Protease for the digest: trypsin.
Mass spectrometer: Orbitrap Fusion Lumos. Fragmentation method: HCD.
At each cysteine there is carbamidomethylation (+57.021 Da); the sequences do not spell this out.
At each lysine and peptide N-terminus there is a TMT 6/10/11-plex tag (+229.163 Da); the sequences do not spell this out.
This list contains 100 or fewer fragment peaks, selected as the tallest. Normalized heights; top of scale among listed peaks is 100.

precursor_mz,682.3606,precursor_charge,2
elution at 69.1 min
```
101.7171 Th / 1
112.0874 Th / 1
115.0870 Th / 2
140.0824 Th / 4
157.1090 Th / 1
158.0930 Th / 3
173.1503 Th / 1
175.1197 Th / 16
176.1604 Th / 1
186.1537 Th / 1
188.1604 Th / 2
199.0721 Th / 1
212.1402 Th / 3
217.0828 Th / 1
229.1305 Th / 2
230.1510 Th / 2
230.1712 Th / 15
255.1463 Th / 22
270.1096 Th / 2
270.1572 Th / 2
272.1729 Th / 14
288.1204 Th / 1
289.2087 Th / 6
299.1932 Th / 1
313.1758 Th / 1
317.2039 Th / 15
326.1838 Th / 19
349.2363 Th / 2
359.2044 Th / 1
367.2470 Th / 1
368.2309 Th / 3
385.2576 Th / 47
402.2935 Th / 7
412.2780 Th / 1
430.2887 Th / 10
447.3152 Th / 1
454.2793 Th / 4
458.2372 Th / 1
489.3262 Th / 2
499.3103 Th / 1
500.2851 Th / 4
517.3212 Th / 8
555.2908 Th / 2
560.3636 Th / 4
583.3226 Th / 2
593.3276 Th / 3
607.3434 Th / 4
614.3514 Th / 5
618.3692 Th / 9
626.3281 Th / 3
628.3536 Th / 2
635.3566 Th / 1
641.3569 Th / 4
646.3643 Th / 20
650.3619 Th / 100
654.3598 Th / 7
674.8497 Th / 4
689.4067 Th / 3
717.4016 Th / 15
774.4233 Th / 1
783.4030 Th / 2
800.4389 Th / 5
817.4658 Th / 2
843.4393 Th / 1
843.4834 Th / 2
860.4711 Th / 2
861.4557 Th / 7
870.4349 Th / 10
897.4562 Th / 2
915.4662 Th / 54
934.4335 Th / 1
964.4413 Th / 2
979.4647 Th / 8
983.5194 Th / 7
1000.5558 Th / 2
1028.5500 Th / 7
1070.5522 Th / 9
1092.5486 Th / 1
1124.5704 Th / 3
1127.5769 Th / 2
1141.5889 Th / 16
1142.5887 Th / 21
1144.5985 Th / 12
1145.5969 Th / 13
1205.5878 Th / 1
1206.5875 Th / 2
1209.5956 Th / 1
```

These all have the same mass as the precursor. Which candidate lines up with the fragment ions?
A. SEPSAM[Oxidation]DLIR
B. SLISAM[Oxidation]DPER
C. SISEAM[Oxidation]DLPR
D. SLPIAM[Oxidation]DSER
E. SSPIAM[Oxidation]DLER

C (SISEAM[Oxidation]DLPR). The counts of b and y ions that match are 2 for A, 4 for B, 12 for C, 4 for D and 2 for E.

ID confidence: 0.99
Matched peaks: y1 at 175.1197, y2 at 272.1729, y3 at 385.2576, y4 at 500.2851, y8 at 934.4335, b1 at 317.2039, b2 at 430.2887, b3 at 517.3212, b4 at 646.3643, b5 at 717.4016, b7 at 979.4647, b8 at 1092.5486, y1-H2O at 157.1090, y1-NH3 at 158.0930, y2-NH3 at 255.1463, y3-H2O at 367.2470, y3-NH3 at 368.2309, y5-CH4SO at 583.3226, y6-CH4SO at 654.3598, y7-CH4SO at 783.4030, y8-CH4SO at 870.4349, y9-CH4SO at 983.5194, b2-H2O at 412.2780, b3-H2O at 499.3103, b4-H2O at 628.3536, b6-CH4SO at 800.4389, b7-CH4SO at 915.4662, b8-CH4SO at 1028.5500, a1 at 289.2087, a2 at 402.2935, a3 at 489.3262, a4 at 618.3692, a5 at 689.4067, prec-CH4SO^2+ at 650.3619, SEA-H2O internal at 270.1096, SEA internal at 288.1204, imm(R-NH3) at 112.0874, tag ion at 230.1712